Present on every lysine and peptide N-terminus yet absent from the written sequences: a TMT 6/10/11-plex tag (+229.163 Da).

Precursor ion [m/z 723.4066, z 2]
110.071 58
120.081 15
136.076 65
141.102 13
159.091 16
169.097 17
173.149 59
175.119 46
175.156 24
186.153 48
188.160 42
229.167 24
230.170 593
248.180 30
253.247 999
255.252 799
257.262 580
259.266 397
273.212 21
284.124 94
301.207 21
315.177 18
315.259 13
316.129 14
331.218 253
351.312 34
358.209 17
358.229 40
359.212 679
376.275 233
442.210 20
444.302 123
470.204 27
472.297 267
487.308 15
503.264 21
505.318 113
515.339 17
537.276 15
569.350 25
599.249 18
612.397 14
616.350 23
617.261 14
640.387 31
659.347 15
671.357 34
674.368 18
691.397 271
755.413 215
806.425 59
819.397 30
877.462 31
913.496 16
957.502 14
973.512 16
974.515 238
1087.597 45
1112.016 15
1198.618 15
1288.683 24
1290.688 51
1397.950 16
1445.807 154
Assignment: ELPADWEK
Confidence: almost certain
Not ruled out: nothing close
Modified residues: only the fixed ones | Molecular formula: C61[13C]8H106N12[15N]2O19 | Calculated monoisotopic mass: 1444.7968 Da | Precursor mass error: +1.3 ppm | Explained intensity: 48% | Bonds covered: 7 of 7 | Protein match: transketolase (KIW84_066448, A0A9D4WI64) | Residues: 407-414
Peak annotations:
110.071 58 ?
120.081 15 ?
136.076 65 ?
141.102 13 ?
159.091 16 imm(W)
169.097 17 ?
173.149 59 ?
175.119 46 ?
175.156 24 ?
186.153 48 ?
188.160 42 ?
229.167 24 ?
230.170 593 tag ion
248.180 30 ?
253.247 999 ?
255.252 799 ?
257.262 580 ?
259.266 397 ?
273.212 21 ?
284.124 94 int. PAD
301.207 21 ?
315.177 18 ?
315.259 13 ?
316.129 14 ?
331.218 253 a1+
351.312 34 ?
358.209 17 ?
358.229 40 ?
359.212 679 b1+
376.275 233 y1+
442.210 20 ?
444.302 123 a2+
470.204 27 int. PADW
472.297 267 b2+
487.308 15 y2-H2O+
503.264 21 ?
505.318 113 y2+
515.339 17 ?
537.276 15 ?
569.350 25 b3+
599.249 18 int. PADWE
612.397 14 ?
616.350 23 ?
617.261 14 ?
640.387 31 b4+
659.347 15 ?
671.357 34 ?
674.368 18 y3-NH3+
691.397 271 y3+
755.413 215 b5+
806.425 59 y4+
819.397 30 ?
877.462 31 y5+
913.496 16 ?
957.502 14 ?
973.512 16 ?
974.515 238 y6+
1087.597 45 y7+
1112.016 15 ?
1198.618 15 ?
1288.683 24 ?
1290.688 51 ?
1397.950 16 ?
1445.807 154 parent+

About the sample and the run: This sample is of Lathyrus oleraceus subsp. oleraceus origin. Sample conditions: material: seed protein isolate. For digestion, trypsin was used. Spectra were acquired on Q Exactive.